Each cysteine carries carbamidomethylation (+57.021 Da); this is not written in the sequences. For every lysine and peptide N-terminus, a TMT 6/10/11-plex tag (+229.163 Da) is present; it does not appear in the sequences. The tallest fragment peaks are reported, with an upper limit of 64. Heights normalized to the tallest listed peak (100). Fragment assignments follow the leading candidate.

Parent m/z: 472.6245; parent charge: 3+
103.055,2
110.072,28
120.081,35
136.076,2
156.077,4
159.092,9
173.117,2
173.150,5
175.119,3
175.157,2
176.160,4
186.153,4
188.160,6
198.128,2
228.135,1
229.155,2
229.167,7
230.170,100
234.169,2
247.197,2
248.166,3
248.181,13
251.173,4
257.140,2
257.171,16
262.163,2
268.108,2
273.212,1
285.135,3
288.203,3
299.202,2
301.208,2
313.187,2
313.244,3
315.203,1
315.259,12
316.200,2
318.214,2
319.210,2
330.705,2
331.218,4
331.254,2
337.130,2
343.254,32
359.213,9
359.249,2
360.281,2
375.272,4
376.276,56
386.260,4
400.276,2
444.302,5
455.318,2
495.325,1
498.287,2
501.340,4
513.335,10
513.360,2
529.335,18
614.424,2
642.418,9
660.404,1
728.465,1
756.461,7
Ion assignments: y1 +K (376.276); y2 +H (513.335); y2^2+ (257.171); y3 +F (660.404); y3^2+ (330.705); b1 +L (343.254); b2 +W (529.335); b3 +L (642.418); b4 +N (756.461); y1-17 (359.249); y2-18 (495.325); a1 (315.259); a2 (501.340); a3 (614.424); a4 (728.465); internal LN (228.135); internal FH-28 (257.140); internal FH (285.135); imm. H (110.072); imm. F (120.081); imm. W (159.092); cleaved tag (230.170)
Putative peptide: LWLNFHK, 99%
Mods: only the fixed ones | Error: +1.8 ppm | Bond coverage: 6 of 6 | Protein match: Uncharacterized protein (EHUX00137_LOCUS34885, R1G791) | Protein positions: 50-56 | Organism: Emiliania huxleyi | Observed mass: 1414.852 Da

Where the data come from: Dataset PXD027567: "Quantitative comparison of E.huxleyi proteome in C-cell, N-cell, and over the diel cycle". The sample is from Emiliania huxleyi. Cleaved with trypsin. Peptides were fragmented with HCD and the spectra were recorded on Q Exactive HF.